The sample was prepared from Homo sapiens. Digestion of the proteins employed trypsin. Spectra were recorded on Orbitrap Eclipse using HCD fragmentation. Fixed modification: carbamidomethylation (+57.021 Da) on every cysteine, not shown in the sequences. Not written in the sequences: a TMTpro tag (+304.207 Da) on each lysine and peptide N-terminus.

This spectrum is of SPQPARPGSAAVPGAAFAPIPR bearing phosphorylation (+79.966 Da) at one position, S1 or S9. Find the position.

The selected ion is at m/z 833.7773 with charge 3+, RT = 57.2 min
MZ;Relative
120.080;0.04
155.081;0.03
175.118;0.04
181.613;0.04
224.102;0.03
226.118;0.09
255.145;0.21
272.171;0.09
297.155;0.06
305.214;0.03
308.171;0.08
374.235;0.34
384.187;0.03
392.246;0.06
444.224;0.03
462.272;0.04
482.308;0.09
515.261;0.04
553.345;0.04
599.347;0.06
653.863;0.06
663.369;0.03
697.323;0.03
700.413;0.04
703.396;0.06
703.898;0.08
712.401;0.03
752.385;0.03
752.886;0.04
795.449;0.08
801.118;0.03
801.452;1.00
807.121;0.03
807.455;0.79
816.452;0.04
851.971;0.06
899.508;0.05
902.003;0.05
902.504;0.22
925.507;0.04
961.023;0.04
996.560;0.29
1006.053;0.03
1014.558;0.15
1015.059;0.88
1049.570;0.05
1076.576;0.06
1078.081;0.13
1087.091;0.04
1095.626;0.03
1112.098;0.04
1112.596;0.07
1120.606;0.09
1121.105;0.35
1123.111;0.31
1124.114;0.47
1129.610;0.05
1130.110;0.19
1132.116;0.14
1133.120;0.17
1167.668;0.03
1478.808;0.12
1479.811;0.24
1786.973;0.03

Fits S1, not S9: y19^2+ at 902.003, y21^2+ at 1014.558 and y16 at 1478.808. Position of the modification: S1. Written out: S(+79.97)PQPARPGSAAVPGAAFAPIPR.

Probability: 99%
Interpreted peaks: 996.560 = y10, 255.145 = y2-17, 1014.558 = y21^2+, 1478.808 = y16, 482.308 = y4, 272.171 = y2, 703.898 = b12-98^2+ 13C, 653.863 = b11-98^2+, 599.347 = b3-98, 703.396 = b12-98^2+, 902.003 = y19^2+, 899.508 = y9, 553.345 = y5, 752.886 = b12^2+ 13C, 700.413 = y6, 120.080 = immonium F, 462.272 = b6-98^2+, 175.118 = y1, 801.118 = prec-98^3+, 1095.626 = y11, 752.385 = b12^2+, 305.214 = whole tag, 1006.053 = y21-17^2+, 697.323 = b3